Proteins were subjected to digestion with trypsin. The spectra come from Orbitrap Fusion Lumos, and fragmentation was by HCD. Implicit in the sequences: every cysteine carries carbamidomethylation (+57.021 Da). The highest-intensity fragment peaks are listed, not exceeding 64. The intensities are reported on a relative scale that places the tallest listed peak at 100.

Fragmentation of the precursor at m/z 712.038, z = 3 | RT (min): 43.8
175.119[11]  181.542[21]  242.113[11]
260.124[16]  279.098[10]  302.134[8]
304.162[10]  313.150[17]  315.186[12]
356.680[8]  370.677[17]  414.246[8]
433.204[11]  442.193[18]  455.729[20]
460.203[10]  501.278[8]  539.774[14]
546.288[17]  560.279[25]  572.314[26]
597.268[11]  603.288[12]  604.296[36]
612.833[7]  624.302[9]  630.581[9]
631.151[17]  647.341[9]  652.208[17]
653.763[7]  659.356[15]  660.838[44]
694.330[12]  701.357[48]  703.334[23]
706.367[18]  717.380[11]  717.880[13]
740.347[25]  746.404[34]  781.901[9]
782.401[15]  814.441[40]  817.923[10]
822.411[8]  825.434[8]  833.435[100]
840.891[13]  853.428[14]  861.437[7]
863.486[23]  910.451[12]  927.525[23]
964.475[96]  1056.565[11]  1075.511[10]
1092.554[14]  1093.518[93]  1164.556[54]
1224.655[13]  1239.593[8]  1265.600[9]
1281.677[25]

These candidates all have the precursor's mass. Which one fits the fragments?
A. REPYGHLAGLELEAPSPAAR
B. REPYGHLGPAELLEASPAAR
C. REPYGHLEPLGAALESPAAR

B, namely REPYGHLGPAELLEASPAAR.

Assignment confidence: 99%
Identified fragments:
y7 701.357
b12^2 660.838
y8 814.441
b11^2 604.296
y6 572.314
y13 1281.677
b6 740.347
y9 927.525
b8^2 455.729
precursor-17^3 706.367
b6^2 370.677
b14^2+i 782.401
b10^2 539.774
b7 853.428
y12 1224.655
b13^2+i 717.880
b8 910.451
b5 603.288
b13^2 717.380
y1 175.119
y10 1056.565
b14^2 781.901
y5 501.278
y4 414.246
a7 825.434
y12^2 612.833
Probable second peptide in the scan: TGTAEMSSILEER, charge 2, m/z 712.34; its peaks: b3 260.124, y2 304.162, y3 433.204, b5 460.203, y4 546.288, y6 746.404, y7 833.435, y8 964.475, y9 1093.518, y10 1164.556, y11 1265.600